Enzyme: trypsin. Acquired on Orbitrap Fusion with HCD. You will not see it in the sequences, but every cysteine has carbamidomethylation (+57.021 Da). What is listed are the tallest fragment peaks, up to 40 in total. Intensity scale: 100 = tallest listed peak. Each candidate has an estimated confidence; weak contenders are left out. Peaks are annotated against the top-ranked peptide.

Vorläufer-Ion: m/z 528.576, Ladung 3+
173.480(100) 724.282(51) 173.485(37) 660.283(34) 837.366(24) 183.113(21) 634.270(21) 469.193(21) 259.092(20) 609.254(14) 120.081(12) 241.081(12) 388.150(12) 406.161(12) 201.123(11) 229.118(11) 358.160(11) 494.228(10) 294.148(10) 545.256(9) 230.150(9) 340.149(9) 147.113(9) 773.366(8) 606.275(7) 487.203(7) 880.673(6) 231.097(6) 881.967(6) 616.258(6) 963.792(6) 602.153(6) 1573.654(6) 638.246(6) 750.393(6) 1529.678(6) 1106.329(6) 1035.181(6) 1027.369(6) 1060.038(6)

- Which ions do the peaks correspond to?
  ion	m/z
y6	724.282
y6-64	660.283
y7	837.366
b5	634.270
b4-18	469.193
y5	609.254
imm F	120.081
int EEF-18	388.150
int EEF	406.161
a2	201.123
b2	229.118
b3	358.160
y4	494.228
y2	294.148
y5-64	545.256
y2-64	230.150
b3-18	340.149
y1	147.113
y7-64	773.366
a5	606.275
b4	487.203
b5-18	616.258

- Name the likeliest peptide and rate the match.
  EVEEFLLDDEAM[Oxidation]K, probability 99%

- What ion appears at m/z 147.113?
  m/z 147.113 represents y1, namely the last residue (K), charge 1+.